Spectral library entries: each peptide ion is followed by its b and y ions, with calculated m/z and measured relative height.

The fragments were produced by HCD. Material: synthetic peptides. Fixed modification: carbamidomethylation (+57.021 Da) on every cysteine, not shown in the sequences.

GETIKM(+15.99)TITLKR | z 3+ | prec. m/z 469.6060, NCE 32
175.119	160	y1
187.071	240	b2
208.653	20	y3(2+)
259.176	100	y4(2+)
288.119	100	b3
303.214	100	y2
315.719	20	y5(2+)
366.242	10	y6(2+)
389.194	20	b7(2+)
401.203	30	b4
416.298	200	y3
439.760	30	y7(2+)
496.260	10	b9(2+)
503.808	270	y8(2+)
517.346	999	y4
529.298	10	b5
560.350	80	y9(2+)
610.873	170	y10(2+)
630.430	80	y5
676.333	20	b6
731.477	100	y6
777.381	120	b7
878.513	70	y7
1006.608	30	y8

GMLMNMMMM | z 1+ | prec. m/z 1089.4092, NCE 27
189.069	177	b2
281.099	240	y2
302.153	734	b3
412.139	139	y3
433.194	202	b4
547.237	405	b5
678.277	999	b6
809.318	645	b7
940.358	291	b8

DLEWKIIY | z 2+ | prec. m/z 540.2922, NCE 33
182.081	999	y1
229.118	500	b2
295.165	150	y2
358.161	270	b3
536.344	180	y4
544.240	240	b4
672.335	130	b5
722.424	230	y5
785.419	629	b6
851.466	160	y6
898.503	140	b7

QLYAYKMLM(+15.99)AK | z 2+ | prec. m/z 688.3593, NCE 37
147.113	999	y1
218.150	687	y2
242.150	895	b2
365.185	728	y3
369.206	104	y6(2+)
405.213	687	b3
450.738	166	y7(2+)
478.269	479	y4
486.256	104	y8(2+)
609.310	791	y5
639.314	250	b5
737.405	583	y6
900.468	395	y7
971.505	395	y8
1134.569	354	y9

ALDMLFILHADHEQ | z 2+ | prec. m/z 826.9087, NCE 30
147.076	60	y1
185.128	170	b2
276.119	30	y2
300.155	999	b3
413.178	220	y3
425.196	20	y7(2+)
431.196	370	b4
481.738	20	y8(2+)
528.205	140	y4
544.280	200	b5
555.272	90	y9(2+)
599.242	260	y5
611.814	60	y10(2+)
677.335	90	y11(2+)
689.353	50	b12(2+)
691.348	220	b6
734.848	100	y12(2+)
736.301	509	y6
753.874	80	b13(2+)
791.390	20	y13(2+)
804.432	90	b7
849.385	480	y7
917.516	20	b8
962.469	360	y8
1054.575	30	b9
1109.537	569	y9
1125.613	20	b10
1222.621	200	y10
1240.639	60	b11
1353.662	50	y11
1377.698	30	b12
1468.689	70	y12

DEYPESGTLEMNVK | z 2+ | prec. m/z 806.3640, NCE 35
147.113	370	y1
245.077	999	b2
246.181	130	y2
360.224	170	y3
408.140	70	b3
491.265	250	y4
602.798	360	y11(2+)
620.307	220	y5
684.329	50	y12(2+)
733.391	120	y6
834.439	90	y7
891.460	190	y8
978.492	559	y9
1107.535	220	y10
1204.588	420	y11

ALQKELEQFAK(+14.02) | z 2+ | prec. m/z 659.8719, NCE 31
161.128	130	y1
185.128	300	b2
232.166	120	y2
313.187	190	b3
379.234	110	y3
441.282	40	b4
503.782	240	y8(2+)
507.293	250	y4
567.811	300	y9(2+)
570.325	140	b5
624.353	220	y10(2+)
636.335	280	y5
683.409	50	b6
749.419	559	y6
812.451	50	b7
878.462	999	y7
940.510	40	b8
1006.557	909	y8
1087.578	10	b9
1134.615	270	y9
1158.615	20	b10

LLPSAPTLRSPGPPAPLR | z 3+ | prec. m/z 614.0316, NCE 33
175.119	80	y1
227.175	70	b2
288.203	30	y2
325.703	30	y6(2+)
385.256	20	y3
553.346	70	y5
580.849	30	y11(2+)
631.372	60	y12(2+)
650.398	30	y6
679.899	999	y13(2+)
680.398	739	b7
707.420	20	y7
715.417	380	y14(2+)
758.933	709	y15(2+)
804.473	60	y8
807.460	919	y16(2+)
891.505	50	y9

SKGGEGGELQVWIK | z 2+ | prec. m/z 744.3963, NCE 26
147.113	270	y1
216.134	639	b2
260.197	340	y2
273.156	70	b3
330.177	50	b4
446.276	410	y3
459.220	230	b5
472.228	40	b10(2+)
516.241	50	b6
521.762	110	b11(2+)
545.345	150	y4
573.263	20	b7
614.801	170	b12(2+)
636.833	20	y12(2+)
671.344	110	b13(2+)
673.403	110	y5
700.880	200	y13(2+)
702.305	110	b8
786.487	150	y6
815.389	90	b9
915.530	60	y7
943.448	160	b10
972.551	110	y8
1029.573	500	y9
1042.516	450	b11
1158.615	80	y10
1215.637	160	y11
1228.596	280	b12
1272.658	999	y12
1341.680	150	b13

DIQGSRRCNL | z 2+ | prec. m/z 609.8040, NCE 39
132.102	31	y1
229.118	203	b2
246.145	47	y2
357.177	62	b3
406.175	16	y3
407.220	125	b7(2+)
414.198	16	b4
431.719	47	y7(2+)
487.235	406	b8(2+)
495.749	765	y8(2+)
501.230	31	b5
544.257	156	b9(2+)
552.291	999	y9(2+)
562.277	78	y4
657.331	31	b6
862.431	31	y7
973.463	421	b8

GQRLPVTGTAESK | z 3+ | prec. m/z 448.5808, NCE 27
147.113	40	y1
234.145	220	y2
276.666	859	b5(2+)
326.200	250	b6(2+)
342.188	120	b3
347.174	60	y7(2+)
363.187	60	y3
376.724	130	b7(2+)
405.235	40	b8(2+)
434.225	170	y4
445.235	40	y9(2+)
455.272	270	b4
535.272	160	y5
579.828	60	y11(2+)
592.294	589	y6
651.394	380	b6
693.341	999	y7
752.441	50	b7
792.410	60	y8
809.463	30	b8
889.463	10	y9

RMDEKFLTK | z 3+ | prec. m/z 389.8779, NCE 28
147.113	180	y1
248.160	300	y2
254.660	30	y4(2+)
288.149	50	b2
318.708	40	y5(2+)
330.660	10	b5(2+)
361.245	180	y3
383.229	110	y6(2+)
403.176	999	b3
460.737	70	b7(2+)
508.313	340	y4
511.260	20	b8(2+)
532.218	240	b4
636.408	30	y5
660.313	140	b5
807.382	20	b6

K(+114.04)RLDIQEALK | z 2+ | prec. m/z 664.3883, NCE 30
147.113	599	y1
260.197	480	y2
331.234	310	y3
370.724	50	b5(2+)
399.246	40	b2
434.754	330	b6(2+)
460.277	100	y4
499.275	839	b7(2+)
534.793	739	b8(2+)
588.335	40	y5
591.336	170	b9(2+)
627.357	470	b4
701.419	200	y6
740.441	210	b5
868.500	320	b6
929.530	50	y8
997.543	539	b7
1068.580	999	b8
1085.631	30	y9
1181.664	669	b9